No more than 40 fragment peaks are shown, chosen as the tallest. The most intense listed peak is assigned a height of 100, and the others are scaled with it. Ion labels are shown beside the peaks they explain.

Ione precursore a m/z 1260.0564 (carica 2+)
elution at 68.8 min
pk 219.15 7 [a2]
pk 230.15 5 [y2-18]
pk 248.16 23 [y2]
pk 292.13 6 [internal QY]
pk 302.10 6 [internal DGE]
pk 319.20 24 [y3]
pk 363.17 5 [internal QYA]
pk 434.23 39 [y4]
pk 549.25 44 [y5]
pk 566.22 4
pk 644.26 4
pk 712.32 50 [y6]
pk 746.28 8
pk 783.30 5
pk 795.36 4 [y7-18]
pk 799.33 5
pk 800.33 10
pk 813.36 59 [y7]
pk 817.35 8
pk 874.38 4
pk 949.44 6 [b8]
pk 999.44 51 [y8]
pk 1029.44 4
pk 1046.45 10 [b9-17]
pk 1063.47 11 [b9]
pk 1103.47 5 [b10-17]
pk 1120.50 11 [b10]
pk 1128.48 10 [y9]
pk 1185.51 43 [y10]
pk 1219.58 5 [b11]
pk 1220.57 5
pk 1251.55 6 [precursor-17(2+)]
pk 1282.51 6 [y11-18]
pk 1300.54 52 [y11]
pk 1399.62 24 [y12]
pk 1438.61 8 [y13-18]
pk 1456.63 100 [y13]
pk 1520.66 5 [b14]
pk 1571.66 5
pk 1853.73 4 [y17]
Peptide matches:
* VFKQYAN[-17.0265]DNGVDGEWTYDDATK | very low, 35%
* VFKQ[-17.0265]YANDNGVDGEWTYDDATK | very low, 25%
* VFKQYANDN[-17.0265]GVDGEWTYDDATK | very low, 10%
The doubt is over which residue is modified.

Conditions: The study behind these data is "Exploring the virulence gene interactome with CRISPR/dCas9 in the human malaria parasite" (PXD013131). The sample material stems from Plasmodium falciparum 3D7. Conditions of this sample: strain: 3D7. Protease for the digest: trypsin. Instrument: Q Exactive HF-X, HCD.